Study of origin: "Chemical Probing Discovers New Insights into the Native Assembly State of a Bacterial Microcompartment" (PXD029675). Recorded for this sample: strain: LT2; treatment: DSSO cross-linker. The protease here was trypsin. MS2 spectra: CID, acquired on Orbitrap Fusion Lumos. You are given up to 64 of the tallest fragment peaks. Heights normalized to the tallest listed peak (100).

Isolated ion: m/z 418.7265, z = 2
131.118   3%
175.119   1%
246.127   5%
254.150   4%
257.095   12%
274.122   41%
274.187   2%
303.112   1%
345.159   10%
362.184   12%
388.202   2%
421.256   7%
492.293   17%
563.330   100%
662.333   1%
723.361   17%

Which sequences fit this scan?
IC(cam)AAFVR
Certainty: 99%

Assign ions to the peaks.
563.330  y5
274.122  b2
723.361  y6
492.293  y4
362.184  y6++
345.159  b3
421.256  y3
246.127  a2
274.187  y2
662.333  b6
303.112  int. C(cam)AA
175.119  y1

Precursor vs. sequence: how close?
Expected m/z 418.7260; deviation +1.2 ppm.